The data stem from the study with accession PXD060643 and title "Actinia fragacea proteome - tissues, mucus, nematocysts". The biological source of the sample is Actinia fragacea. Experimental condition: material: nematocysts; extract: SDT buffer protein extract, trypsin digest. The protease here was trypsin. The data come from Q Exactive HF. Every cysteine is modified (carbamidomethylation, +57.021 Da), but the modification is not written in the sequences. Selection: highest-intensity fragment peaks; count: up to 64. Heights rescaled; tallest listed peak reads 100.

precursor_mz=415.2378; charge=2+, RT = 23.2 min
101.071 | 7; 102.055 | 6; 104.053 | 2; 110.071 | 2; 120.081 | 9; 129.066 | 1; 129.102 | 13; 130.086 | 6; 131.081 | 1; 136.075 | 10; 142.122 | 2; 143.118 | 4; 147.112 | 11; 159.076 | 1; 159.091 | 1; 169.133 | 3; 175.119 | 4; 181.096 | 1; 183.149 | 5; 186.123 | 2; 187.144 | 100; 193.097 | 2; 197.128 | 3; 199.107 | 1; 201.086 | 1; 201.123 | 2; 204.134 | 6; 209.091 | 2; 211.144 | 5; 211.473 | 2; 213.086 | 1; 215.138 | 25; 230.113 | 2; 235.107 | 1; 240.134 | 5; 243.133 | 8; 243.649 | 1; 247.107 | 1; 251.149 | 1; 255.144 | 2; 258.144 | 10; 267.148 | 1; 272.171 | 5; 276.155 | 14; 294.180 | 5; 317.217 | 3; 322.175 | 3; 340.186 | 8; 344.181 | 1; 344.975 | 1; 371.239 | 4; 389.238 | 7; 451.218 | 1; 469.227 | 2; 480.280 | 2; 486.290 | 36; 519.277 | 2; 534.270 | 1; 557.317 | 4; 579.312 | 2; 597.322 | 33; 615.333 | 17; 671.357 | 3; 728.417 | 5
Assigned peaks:
mz,ion
102.055,Imm-E
129.102,y1-H2O
130.086,y1-NH3
147.112,y1
183.149,internal PL-CO
187.144,a2
197.128,b2-H2O
211.144,internal PL
215.138,b2
243.133,internal LE
243.649,y4++
258.144,y2-H2O
276.155,y2
322.175,internal LEP-H2O
340.186,internal LEP
344.181,b3
389.238,y3
469.227,internal EPLE
486.290,y4
597.322,y5-H2O
615.333,y5
728.417,y6
Potential peptides:
- TLEPLEK, 99%
Calculated monoisotopic mass: 828.4593 Da
Precursor error: +2.1 ppm
Explained intensity: 74%
Backbone bonds with an ion: 6 of 6
Neutral mass: 828.461 Da
Residues the ladder does not order: none